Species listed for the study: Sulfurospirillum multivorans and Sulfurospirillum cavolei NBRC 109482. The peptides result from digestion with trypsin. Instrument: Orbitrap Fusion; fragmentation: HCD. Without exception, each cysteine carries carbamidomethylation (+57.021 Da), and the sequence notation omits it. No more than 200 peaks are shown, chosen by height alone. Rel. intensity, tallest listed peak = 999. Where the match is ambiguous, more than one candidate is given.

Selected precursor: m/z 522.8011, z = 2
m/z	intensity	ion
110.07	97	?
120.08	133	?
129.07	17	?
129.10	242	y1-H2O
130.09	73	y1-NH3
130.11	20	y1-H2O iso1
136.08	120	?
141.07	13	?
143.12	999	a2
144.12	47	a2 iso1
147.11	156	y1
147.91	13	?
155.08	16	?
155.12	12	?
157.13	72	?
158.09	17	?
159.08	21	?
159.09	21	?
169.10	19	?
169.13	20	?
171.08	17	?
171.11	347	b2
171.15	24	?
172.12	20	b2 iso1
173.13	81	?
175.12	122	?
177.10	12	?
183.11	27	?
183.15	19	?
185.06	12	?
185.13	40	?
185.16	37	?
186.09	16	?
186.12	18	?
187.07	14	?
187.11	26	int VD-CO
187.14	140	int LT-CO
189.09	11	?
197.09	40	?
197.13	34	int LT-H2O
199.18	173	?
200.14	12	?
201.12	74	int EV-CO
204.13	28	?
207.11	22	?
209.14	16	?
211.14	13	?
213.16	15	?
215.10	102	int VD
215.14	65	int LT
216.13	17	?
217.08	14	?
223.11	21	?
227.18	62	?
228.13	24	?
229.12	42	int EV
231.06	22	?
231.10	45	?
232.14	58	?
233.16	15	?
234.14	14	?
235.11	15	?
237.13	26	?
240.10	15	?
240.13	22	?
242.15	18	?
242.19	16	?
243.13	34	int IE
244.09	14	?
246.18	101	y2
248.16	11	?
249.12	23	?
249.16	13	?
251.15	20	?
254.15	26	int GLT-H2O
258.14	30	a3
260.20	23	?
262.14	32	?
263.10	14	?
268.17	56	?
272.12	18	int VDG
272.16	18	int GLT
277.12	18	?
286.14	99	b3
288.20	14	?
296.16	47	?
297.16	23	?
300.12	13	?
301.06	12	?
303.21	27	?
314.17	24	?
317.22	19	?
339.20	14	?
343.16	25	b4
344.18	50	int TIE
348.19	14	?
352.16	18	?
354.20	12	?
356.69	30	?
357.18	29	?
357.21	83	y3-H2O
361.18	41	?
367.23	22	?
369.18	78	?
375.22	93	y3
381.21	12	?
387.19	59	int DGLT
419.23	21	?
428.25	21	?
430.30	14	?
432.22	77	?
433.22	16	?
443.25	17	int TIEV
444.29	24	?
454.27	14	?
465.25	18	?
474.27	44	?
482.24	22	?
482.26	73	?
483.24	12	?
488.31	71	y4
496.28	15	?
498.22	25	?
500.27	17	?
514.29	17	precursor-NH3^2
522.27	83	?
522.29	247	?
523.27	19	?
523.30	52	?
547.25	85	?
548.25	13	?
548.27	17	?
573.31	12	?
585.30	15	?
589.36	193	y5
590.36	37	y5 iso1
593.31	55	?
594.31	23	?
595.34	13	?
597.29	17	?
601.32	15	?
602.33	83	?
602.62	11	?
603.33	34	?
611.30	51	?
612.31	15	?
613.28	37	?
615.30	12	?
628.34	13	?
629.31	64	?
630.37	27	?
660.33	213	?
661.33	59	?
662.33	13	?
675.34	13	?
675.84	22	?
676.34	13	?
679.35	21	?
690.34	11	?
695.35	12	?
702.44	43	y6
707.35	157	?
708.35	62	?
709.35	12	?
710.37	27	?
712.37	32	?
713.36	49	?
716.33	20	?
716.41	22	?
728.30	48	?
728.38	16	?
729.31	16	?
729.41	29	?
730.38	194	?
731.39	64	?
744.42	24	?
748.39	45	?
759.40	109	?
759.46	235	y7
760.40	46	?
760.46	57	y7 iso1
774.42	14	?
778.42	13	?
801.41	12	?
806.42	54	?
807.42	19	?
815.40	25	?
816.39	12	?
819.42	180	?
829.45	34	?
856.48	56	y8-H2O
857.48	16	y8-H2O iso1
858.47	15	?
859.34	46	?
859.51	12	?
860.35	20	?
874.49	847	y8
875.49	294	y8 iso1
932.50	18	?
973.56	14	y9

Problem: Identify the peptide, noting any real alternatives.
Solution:
  AVDGLTIEVK	99%

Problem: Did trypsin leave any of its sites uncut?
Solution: Zero.